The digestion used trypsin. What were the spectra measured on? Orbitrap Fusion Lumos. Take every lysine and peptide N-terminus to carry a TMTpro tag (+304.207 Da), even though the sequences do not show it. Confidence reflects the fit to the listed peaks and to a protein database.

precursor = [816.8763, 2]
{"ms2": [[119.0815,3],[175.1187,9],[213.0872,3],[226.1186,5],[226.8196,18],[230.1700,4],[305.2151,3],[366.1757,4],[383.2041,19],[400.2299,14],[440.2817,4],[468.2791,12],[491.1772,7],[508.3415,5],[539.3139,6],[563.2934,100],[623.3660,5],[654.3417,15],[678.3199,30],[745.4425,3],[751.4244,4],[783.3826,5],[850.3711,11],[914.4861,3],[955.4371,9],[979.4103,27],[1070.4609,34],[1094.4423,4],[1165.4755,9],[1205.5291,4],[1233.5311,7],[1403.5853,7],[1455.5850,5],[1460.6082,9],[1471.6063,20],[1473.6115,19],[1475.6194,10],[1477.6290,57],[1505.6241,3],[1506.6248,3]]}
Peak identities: 563.2934 [y4], 1070.4609 [b7], 678.3199 [y5], 979.4103 [y8], 383.2041 [y3-NH3], 654.3417 [b3], 400.2299 [y3], 468.2791 [b1], 850.3711 [y7], 955.4371 [b6], 1165.4755 [y10], 175.1187 [y1], 491.1772 [internal-DDYP], 1233.5311 [b8], 539.3139 [b2], 226.1186 [internal-PQ], 783.3826 [b4], 440.2817 [a1], 1094.4423 [y9], 1205.5291 [a8], 305.2151 [whole tag]
What it could be: {"YADEGDDYPQR": 0.99}
Molecular formula: C64[13C]7H102N16[15N]2O26
Calculated mass: 1631.7388 Da
Share of listed intensity explained: 64%
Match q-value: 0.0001
Measured neutral mass: 1631.738 Da
Stretches of unproven order: G5-D6, P9-Q10